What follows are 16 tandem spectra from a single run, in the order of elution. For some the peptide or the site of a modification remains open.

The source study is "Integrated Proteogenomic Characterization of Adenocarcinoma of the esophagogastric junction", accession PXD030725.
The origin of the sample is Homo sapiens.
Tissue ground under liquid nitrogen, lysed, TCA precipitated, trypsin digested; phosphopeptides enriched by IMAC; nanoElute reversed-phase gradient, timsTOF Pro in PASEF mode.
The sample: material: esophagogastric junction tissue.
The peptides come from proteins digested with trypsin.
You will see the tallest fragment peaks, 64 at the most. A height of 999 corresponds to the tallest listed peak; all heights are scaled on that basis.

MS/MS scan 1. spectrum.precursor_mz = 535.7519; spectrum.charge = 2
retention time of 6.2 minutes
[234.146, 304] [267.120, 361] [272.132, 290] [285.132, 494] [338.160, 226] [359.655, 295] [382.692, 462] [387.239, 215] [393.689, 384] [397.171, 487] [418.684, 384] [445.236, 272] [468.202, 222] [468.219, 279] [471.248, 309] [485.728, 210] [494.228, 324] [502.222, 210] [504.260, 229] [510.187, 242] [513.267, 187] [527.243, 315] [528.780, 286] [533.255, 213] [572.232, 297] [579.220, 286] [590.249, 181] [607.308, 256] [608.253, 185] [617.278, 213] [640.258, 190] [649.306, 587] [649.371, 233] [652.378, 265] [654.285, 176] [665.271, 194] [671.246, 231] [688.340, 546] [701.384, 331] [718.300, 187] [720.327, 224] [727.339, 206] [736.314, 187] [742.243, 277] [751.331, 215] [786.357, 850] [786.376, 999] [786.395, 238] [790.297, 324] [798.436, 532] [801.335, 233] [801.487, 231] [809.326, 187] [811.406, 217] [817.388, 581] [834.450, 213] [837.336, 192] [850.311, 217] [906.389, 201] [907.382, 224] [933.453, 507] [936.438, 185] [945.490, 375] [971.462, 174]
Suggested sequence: HFHAN[Deamidated]QTSK
Certainty: 98%
Calculated monoisotopic mass: 1069.4941 Da
Protein's organism: Homo sapiens
Measured neutral mass: 1069.489 Da
Annotated peaks: 234.146 [y2 +SK], 649.306 [y6], 786.376 [y7 +H], 393.689 [y7++], 933.453 [y8 +F], 285.132 [b2 +HF], 608.253 [b5 +HAN[Deamidated]], 736.314 [b6 +Q], 445.236 [y4-H2O], 267.120 [b2-H2O], 590.249 [b5-H2O], 718.300 [b6-H2O], 359.655 [b6-H2O++], 906.389 [b8-H2O], 907.382 [b8-NH3], 527.243 [parent-NH3++]

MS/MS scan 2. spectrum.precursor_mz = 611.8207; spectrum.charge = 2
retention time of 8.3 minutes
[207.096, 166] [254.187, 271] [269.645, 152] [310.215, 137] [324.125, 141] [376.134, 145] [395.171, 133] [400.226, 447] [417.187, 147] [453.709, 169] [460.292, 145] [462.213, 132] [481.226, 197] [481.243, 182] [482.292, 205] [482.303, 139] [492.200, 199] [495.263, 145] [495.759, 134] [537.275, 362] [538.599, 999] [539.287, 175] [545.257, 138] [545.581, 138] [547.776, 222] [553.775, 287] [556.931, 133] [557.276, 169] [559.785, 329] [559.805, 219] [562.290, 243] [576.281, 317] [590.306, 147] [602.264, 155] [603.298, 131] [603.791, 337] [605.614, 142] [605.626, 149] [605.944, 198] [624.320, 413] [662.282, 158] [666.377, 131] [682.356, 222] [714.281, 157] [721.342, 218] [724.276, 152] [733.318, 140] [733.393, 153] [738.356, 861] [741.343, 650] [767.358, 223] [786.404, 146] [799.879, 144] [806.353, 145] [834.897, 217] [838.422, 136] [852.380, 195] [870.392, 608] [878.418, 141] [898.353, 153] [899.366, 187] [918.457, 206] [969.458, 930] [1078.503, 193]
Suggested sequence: [Delta:H(2)C(2)]-VKVEPSHDASK
Certainty: 65%
Measured neutral mass: 1221.627 Da
Annotated peaks: 557.276 [y5], 741.343 [y7 +PS], 870.392 [y8 +E], 969.458 [y9 +V], 254.187 [b2 +[Delta:H(2)C(2)]-VK], 482.292 [b4 +VE], 666.377 [b6 +PS], 918.457 [b8 +HD], 495.263 [b9++ +A], 852.380 [y8-H2O], 786.404 [b7-NH3], 603.298 [parent-NH3++]

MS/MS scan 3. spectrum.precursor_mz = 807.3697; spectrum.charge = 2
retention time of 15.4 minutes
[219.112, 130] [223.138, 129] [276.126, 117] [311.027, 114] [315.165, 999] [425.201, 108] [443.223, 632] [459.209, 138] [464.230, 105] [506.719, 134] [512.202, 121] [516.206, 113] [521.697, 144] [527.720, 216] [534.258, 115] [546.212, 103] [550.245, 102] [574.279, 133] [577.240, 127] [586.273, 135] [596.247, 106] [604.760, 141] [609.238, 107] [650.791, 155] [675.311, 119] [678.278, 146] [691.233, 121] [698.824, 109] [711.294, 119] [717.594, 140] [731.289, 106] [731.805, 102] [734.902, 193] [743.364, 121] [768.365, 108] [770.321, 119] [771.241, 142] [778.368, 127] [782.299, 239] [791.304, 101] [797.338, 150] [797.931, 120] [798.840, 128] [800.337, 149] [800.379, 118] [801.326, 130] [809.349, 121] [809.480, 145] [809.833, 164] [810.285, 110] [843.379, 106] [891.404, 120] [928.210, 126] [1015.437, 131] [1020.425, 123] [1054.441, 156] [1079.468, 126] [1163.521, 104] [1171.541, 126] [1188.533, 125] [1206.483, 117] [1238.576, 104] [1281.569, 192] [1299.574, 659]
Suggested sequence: TPQEN[Deamidated]GATAGSGVQPAQ
Certainty: 75%
Measured neutral mass: 1612.725 Da
Annotated peaks: 315.165 [y3 +PAQ], 443.223 [y4 +Q], 743.364 [y8], 800.337 [b8], 1015.437 [b11 +AGS], 1299.574 [b14 +GVQ], 1054.441 [b12-H2O], 1281.569 [b14-H2O]

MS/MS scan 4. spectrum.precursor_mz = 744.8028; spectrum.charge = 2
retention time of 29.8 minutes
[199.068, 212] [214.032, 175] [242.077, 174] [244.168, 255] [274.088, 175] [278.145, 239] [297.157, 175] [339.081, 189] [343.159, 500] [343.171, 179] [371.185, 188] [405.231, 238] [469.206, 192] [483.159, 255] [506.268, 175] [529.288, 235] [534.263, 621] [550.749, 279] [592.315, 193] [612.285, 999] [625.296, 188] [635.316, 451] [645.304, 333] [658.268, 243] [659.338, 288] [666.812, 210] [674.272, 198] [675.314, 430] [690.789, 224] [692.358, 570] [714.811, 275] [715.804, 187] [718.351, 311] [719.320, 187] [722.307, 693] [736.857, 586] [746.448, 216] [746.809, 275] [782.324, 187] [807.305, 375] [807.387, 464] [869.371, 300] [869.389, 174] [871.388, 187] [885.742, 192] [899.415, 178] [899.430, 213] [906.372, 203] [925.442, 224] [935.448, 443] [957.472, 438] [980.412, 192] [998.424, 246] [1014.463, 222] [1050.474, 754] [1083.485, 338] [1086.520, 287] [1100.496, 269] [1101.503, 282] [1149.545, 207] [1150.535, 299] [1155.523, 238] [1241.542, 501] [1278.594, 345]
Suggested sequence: SC[Carbamidomethyl]SGVEFSTSGHAY
Certainty: 75%
Measured neutral mass: 1487.591 Da
Annotated peaks: 722.307 [y7], 869.371 [y8 +F], 998.424 [y9 +E], 1241.542 [y12 +SGV], 980.412 [y9-H2O]

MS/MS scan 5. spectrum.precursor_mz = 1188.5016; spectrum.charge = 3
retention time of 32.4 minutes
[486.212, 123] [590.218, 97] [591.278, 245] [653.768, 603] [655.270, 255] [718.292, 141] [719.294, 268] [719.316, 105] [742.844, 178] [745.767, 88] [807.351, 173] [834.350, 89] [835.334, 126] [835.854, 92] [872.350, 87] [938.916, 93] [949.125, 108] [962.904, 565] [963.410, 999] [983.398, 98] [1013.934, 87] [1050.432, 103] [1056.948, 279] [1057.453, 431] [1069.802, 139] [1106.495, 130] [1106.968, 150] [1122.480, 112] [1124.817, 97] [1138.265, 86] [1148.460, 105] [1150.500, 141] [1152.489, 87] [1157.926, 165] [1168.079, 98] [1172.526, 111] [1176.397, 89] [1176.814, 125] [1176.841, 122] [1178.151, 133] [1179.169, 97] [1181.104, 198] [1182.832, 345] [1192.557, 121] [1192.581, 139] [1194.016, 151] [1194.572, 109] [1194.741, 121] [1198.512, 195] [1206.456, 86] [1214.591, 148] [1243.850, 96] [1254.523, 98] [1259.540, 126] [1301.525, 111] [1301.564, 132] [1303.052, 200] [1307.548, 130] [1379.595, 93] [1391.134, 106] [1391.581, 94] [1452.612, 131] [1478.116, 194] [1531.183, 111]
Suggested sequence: SETSVAN[Deamidated]GSQSESSVSTPSASFEPNNTC[Carbamidomethyl]ENSQSR
Certainty: 55%
Measured neutral mass: 3562.483 Da
Annotated peaks: 591.278 [y5], 653.768 [y11++], 718.292 [y12++ +E], 835.334 [y14++ +SF], 962.904 [y17++ +PSA], 1056.948 [y19++ +ST], 1106.495 [y20++ +V], 1301.564 [y24++], 834.350 [b9], 963.410 [y8-H2O], 486.212 [b5-H2O], 1182.832 [parent-NH3+++], 1057.453 [y19++ M+1]

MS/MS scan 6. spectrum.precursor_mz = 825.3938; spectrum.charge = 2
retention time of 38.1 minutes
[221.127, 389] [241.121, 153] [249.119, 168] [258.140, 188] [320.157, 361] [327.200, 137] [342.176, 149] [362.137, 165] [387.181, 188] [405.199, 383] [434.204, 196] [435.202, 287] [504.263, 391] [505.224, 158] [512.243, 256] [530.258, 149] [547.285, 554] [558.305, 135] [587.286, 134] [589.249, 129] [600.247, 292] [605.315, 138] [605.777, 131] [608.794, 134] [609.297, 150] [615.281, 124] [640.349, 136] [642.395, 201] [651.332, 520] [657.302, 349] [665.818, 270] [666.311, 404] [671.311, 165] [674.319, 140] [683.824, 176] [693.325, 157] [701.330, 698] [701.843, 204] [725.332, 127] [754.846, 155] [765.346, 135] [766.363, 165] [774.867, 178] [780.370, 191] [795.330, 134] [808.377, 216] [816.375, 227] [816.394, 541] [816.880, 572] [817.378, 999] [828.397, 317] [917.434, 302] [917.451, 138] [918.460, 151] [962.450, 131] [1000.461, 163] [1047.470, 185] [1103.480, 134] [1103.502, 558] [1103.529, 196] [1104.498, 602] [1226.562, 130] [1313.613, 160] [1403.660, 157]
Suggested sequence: TFANLGEHEFVEEK
Certainty: 99%
Calculated monoisotopic mass: 1648.7733 Da
Protein's organism: Homo sapiens
Measured neutral mass: 1648.773 Da
Annotated peaks: 405.199 [y3 +EEK], 504.263 [y4 +V], 651.332 [y5 +F], 780.370 [y6 +E], 917.434 [y7 +H], 1103.502 [y9 +GE], 608.794 [y10++ +L], 665.818 [y11++ +N], 701.330 [y12++ +A], 774.867 [y13++ +F], 249.119 [b2 +TF], 320.157 [b3 +A], 434.204 [b4 +N], 547.285 [b5 +L], 258.140 [y2-H2O], 387.181 [y3-H2O], 1313.613 [y11-NH3], 657.302 [y11-NH3++], 766.363 [y13-NH3++], 530.258 [b5-NH3], 587.286 [b6-NH3], 221.127 [a2], 816.394 [parent-H2O++], 816.880 [parent-NH3++], 505.224 [int EFVE], 609.297 [y10++ M+1], 817.378 [parent-NH3++ M+1], 1104.498 [y9 M+1]

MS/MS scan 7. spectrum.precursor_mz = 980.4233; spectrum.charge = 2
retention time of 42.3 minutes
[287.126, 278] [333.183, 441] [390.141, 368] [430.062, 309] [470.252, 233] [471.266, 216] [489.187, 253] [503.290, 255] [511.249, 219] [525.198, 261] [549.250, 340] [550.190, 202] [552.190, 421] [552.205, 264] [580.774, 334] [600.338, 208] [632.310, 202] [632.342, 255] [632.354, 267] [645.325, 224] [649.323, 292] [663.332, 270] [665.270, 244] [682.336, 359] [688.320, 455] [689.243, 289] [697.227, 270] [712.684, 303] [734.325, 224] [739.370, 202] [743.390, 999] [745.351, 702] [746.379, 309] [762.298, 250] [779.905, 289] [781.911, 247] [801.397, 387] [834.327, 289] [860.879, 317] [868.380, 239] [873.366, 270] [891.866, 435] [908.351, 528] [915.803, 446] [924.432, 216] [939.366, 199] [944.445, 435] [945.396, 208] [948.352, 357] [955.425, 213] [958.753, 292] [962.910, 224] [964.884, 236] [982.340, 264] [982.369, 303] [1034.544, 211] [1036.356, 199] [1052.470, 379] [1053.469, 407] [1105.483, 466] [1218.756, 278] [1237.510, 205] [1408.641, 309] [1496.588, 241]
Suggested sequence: [Carbamidomethyl]-TDDYLDQPC[Carbamidomethyl]YETINR
Certainty: 35%
Measured neutral mass: 1958.832 Da
Annotated peaks: 503.290 [y4], 632.342 [y5 +E], 955.425 [y7 +C[Carbamidomethyl]Y], 1052.470 [y8 +P], 1408.641 [y11 +LDQ], 552.190 [b4], 665.270 [b5 +L], 908.351 [b7 +DQ], 762.298 [b6-H2O], 1053.469 [y8 M+1]

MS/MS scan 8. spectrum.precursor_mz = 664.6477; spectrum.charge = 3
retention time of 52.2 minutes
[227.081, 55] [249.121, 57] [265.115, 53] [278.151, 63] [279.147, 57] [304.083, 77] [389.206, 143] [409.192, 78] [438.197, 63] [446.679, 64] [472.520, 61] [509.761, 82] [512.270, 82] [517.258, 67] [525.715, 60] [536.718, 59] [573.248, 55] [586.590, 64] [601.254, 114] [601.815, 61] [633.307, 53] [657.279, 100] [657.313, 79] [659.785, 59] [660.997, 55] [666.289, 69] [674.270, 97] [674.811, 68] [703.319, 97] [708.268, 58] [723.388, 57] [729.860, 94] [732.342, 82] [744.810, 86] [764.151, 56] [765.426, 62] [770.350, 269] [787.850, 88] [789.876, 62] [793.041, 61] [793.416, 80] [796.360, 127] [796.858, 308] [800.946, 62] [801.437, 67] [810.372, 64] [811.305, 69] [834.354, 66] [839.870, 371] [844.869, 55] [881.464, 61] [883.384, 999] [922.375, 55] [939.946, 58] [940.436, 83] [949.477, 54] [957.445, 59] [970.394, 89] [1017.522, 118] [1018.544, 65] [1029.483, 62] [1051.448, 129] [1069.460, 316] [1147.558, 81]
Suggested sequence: LLSSEGGSDEHDINFLMK
Certainty: 99%
Calculated monoisotopic mass: 1990.9306 Da
Protein's organism: Homo sapiens
Measured neutral mass: 1990.921 Da
Annotated peaks: 278.151 [y2 +MK], 765.426 [y6], 1017.522 [y8 +HD], 674.811 [y11++ +SDE], 703.319 [y12++ +G], 796.360 [y14++ +EG], 839.870 [y15++ +S], 883.384 [y16++ +S], 939.946 [y17++ +L], 666.289 [y11-NH3++], 787.850 [y14-NH3++], 512.270 [b5-H2O]

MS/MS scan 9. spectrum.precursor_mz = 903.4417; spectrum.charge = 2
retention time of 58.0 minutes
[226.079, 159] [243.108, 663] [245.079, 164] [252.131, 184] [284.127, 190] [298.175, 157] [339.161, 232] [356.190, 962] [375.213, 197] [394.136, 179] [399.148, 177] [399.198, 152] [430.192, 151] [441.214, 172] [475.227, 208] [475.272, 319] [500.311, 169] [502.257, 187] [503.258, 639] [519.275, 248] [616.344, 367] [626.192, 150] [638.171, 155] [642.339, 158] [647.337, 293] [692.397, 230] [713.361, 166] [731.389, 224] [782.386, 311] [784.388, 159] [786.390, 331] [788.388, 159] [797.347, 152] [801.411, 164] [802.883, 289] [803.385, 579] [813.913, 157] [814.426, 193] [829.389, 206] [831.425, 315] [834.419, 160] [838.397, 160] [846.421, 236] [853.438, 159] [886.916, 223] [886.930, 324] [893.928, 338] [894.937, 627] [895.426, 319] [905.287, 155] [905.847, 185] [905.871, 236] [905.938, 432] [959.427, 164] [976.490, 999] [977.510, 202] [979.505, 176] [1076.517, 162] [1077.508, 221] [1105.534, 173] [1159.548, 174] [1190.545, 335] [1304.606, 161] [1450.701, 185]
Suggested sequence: NQLFINNEWQDAVSK
Certainty: 99%
Calculated monoisotopic mass: 1804.8744 Da
Protein's organism: Homo sapiens
Measured neutral mass: 1804.869 Da
Annotated peaks: 519.275 [y5], 647.337 [y6 +Q], 1076.517 [y9 +NEW], 1190.545 [y10 +N], 1450.701 [y12 +FI], 782.386 [y13++ +L], 846.421 [y14++ +Q], 243.108 [b2 +NQ], 356.190 [b3 +L], 503.258 [b4 +F], 616.344 [b5 +I], 1159.548 [b9], 502.257 [y5-NH3], 226.079 [b2-NH3], 339.161 [b3-NH3], 713.361 [b6-NH3], 894.937 [parent-NH3++]

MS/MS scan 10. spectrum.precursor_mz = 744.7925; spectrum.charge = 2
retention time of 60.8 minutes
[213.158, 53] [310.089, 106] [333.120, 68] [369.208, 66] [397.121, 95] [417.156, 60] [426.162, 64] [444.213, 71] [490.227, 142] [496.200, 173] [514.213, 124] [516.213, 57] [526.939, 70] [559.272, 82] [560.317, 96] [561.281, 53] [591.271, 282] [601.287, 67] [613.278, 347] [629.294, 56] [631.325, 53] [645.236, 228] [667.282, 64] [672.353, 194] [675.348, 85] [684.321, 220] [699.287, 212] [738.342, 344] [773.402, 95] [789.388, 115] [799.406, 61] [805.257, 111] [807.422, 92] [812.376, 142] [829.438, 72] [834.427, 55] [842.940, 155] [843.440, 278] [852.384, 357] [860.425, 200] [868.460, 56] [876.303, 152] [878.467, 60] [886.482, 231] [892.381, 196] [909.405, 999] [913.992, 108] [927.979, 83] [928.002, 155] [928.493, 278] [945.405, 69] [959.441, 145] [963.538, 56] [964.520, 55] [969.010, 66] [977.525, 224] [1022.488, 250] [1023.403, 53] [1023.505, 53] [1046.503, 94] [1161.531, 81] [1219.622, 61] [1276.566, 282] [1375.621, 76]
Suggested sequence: EDPTAVAC[Carbamidomethyl]TFSC[Carbamidomethyl]M
Certainty: 99%
Calculated monoisotopic mass: 1487.5731 Da
Protein's organism: Homo sapiens
Measured neutral mass: 1487.570 Da
Annotated peaks: 310.089 [y2 +C[Carbamidomethyl]M], 397.121 [y3 +S], 645.236 [y5 +TF], 805.257 [y6 +C[Carbamidomethyl]], 876.303 [y7 +A], 514.213 [b5], 613.278 [b6 +V], 684.321 [b7 +A], 945.405 [b9 +C[Carbamidomethyl]T], 496.200 [b5-H2O]

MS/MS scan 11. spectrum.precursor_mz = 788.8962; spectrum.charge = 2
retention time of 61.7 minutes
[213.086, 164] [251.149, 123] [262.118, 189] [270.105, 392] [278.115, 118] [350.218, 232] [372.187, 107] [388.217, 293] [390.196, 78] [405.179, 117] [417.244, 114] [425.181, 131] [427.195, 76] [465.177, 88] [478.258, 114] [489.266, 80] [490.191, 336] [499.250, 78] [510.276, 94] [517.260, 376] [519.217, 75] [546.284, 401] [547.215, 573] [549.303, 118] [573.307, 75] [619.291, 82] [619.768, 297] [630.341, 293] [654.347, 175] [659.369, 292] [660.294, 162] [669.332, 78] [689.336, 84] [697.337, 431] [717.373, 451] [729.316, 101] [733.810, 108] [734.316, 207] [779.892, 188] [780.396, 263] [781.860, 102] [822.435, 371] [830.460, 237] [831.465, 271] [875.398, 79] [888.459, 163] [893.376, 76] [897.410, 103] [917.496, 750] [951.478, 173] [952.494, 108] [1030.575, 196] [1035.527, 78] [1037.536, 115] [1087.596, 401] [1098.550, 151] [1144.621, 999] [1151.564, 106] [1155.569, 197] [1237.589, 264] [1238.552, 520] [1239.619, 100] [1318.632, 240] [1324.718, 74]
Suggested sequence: [Delta:H(2)C(2)]-DAGYGGLSLSIEGPSK
Certainty: 90%
Calculated monoisotopic mass: 1575.7781 Da
Protein's organism: Homo sapiens
Measured neutral mass: 1575.778 Da
Annotated peaks: 388.217 [y4], 517.260 [y5 +E], 630.341 [y6 +I], 717.373 [y7 +S], 830.460 [y8 +L], 917.496 [y9 +S], 1030.575 [y10 +L], 1087.596 [y11 +G], 1144.621 [y12 +G], 654.347 [y13++ +Y], 213.086 [b2 +[Delta:H(2)C(2)]-DA], 270.105 [b3 +G], 490.191 [b5 +YG], 547.215 [b6 +G], 660.294 [b7 +L], 499.250 [y5-H2O], 729.316 [b8-H2O], 519.217 [a6], 779.892 [parent-H2O++], 780.396 [parent-NH3++], 278.115 [int GYG]

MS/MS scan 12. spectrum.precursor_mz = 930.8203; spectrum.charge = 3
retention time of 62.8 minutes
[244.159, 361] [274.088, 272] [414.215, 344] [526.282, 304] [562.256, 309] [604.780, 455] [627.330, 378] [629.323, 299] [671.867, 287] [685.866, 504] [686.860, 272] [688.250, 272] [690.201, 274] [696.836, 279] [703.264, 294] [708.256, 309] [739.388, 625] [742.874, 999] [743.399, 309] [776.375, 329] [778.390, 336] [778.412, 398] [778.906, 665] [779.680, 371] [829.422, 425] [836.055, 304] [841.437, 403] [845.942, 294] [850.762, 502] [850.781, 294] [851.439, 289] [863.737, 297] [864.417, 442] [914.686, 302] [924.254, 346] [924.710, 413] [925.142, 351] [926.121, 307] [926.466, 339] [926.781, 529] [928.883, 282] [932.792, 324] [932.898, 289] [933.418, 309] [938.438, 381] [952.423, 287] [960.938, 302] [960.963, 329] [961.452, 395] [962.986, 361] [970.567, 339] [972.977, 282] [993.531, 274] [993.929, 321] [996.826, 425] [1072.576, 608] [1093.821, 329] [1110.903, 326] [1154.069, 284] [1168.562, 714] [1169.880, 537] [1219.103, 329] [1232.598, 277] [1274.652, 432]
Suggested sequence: IQFHNVKPEYLDAYN[Deamidated]SLTEAVLPK
Certainty: 20%
Could also be: IQFHNVKPEYLDAYNSLTEAVLPK at M+1 10%
The 1 Da shift has two readings: isotope or deamidation.
Measured neutral mass: 2789.439 Da
Annotated peaks, assuming the first: 1072.576 [y10], 526.282 [b4], 739.388 [b6 +NV], 742.874 [b12++], 778.390 [b13++ +A], 960.963 [b16++ +YN[Deamidated]S], 925.142 [parent-NH3+++]

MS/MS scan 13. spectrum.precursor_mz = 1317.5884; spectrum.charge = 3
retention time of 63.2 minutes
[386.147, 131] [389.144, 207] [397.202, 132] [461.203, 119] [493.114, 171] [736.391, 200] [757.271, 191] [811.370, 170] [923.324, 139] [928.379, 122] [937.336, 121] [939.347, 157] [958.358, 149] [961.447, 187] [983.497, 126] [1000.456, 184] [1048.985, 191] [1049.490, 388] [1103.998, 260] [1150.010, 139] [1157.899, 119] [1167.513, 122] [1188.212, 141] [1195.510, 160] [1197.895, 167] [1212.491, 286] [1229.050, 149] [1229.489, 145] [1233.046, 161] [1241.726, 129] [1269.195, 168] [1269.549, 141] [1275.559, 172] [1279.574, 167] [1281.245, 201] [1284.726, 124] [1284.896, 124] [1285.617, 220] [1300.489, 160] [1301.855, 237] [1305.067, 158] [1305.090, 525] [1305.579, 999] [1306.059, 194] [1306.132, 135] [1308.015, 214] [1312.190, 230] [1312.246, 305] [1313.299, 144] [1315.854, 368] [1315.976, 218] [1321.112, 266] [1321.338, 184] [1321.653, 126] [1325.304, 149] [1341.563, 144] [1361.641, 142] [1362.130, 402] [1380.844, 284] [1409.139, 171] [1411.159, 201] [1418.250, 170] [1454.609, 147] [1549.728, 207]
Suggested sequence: no reliable match
Measured neutral mass: 3949.743 Da

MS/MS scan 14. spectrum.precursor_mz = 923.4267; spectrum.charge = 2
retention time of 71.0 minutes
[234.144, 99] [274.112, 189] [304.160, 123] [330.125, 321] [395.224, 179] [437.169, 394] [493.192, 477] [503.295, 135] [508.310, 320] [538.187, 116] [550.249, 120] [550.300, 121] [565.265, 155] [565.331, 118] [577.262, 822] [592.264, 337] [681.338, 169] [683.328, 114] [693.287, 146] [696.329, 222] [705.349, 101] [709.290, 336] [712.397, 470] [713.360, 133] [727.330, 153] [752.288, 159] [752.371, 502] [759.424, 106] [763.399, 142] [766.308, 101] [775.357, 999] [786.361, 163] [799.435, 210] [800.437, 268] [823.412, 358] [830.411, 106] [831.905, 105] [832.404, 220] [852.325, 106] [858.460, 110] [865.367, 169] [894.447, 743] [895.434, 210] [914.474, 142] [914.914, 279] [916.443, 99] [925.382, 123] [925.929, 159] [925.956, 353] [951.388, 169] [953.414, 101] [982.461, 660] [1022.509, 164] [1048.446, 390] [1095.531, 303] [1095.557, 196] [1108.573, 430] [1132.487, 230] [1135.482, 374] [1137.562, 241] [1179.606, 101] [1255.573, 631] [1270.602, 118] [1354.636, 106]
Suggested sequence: SWYSNANQAAAMLDFR at M+1
Certainty: 99%
Calculated monoisotopic mass: 1843.8312 Da
Protein's organism: Homo sapiens
Measured neutral mass: 1844.839 Da (M+1 peak)
Annotated peaks: 550.300 [y4], 681.338 [y5 +M], 752.371 [y6 +A], 823.412 [y7 +A], 894.447 [y8 +A], 1022.509 [y9 +Q], 786.361 [y14++], 709.290 [b6], 951.388 [b8 +NQ], 696.329 [y13-NH3++]

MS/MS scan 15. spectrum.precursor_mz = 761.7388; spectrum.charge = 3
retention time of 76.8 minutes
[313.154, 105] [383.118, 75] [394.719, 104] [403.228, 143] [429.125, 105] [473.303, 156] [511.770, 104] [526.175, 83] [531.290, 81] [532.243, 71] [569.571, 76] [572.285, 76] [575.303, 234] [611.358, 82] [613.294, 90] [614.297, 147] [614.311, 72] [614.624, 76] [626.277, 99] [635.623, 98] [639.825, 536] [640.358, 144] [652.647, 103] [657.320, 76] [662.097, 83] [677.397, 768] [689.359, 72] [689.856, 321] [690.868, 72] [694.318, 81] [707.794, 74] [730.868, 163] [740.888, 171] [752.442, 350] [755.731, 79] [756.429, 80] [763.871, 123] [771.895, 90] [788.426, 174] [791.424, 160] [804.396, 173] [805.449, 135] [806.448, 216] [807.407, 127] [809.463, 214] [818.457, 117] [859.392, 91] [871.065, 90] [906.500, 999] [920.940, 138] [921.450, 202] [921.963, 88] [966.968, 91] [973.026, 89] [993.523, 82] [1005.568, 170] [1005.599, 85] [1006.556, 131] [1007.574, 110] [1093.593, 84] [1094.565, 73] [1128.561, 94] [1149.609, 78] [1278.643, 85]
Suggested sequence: VVGFHVLGPN[Deamidated]AGEVTQGFAAALK
Certainty: 80%
Measured neutral mass: 2282.195 Da
Annotated peaks: 473.303 [y5], 677.397 [y7 +GF], 805.449 [y8 +Q], 906.500 [y9 +T], 1005.568 [y10 +V], 403.228 [b4], 752.442 [b7 +HVL], 809.463 [b8 +G], 1149.609 [b12], 575.303 [b12++], 1278.643 [b13 +E], 639.825 [b13++], 689.359 [b14++ +V], 788.426 [y8-NH3], 394.719 [y8-NH3++], 755.731 [parent-H2O+++]

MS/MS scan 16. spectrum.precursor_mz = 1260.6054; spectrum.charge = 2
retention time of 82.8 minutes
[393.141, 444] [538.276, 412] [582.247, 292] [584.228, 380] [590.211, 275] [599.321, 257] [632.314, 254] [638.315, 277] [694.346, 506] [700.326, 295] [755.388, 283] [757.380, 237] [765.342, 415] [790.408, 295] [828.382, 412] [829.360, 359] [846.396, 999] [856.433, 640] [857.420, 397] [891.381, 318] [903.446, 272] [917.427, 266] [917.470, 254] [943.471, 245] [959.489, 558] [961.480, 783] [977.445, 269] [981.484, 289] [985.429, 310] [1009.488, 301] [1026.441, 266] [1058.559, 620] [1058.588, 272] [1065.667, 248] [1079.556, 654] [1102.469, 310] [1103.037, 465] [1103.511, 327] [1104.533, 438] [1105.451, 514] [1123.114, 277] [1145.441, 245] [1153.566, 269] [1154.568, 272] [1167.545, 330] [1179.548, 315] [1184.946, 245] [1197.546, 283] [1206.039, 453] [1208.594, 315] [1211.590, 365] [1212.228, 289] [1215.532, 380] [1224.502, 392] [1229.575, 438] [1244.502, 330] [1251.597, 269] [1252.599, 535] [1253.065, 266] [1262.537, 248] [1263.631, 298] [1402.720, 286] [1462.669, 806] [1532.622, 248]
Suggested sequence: TNTPADVFIVFTDNETFAGGVHPA
Certainty: 90%
Calculated monoisotopic mass: 2519.1969 Da
Protein's organism: Homo sapiens
Measured neutral mass: 2519.196 Da
Annotated peaks: 755.388 [y8], 856.433 [y9 +T], 1462.669 [y14], 846.396 [b8], 959.489 [b9 +I], 1058.559 [b10 +V], 1009.488 [y19-H2O++], 1251.597 [parent-H2O++]